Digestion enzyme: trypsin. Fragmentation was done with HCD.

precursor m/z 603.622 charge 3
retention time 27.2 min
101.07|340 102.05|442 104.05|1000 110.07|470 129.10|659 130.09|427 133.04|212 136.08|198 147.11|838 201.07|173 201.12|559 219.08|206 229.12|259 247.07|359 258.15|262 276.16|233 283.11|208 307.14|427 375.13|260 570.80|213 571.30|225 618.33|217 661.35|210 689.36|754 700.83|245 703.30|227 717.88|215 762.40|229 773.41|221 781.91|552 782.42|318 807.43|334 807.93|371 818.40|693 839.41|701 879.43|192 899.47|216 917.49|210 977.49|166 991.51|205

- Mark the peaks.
  147.11 y1 +K | 276.16 y2 +E | 618.33 y5 +ADR | 689.36 y6 +A | 818.40 y7 +E | 717.88 y12++ | 781.91 y13++ +Q | 839.41 y14++ +D | 247.07 b2 +MD | 375.13 b3 +Q | 129.10 y1-H2O | 130.09 y1-NH3 | 258.15 y2-H2O | 899.47 y8-H2O | 219.08 a2 | 201.12 internal VE-CO | 229.12 internal VE | 101.07 imm. Q | 102.05 imm. E | 104.05 imm. M

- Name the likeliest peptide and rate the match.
  MDQLRTM(+15.99)VEAADREK
Est. probability: 0.99
Other contenders: none

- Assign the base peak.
  At m/z 104.05: imm. M, corresponding to the immonium ion of methionine.

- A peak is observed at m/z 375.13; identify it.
  It is b3 at m/z 375.13: the first 3 residues (MDQ), charge 1+.

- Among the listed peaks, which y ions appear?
  y1, y2, y5, y6, y7, y12, y13 and y14.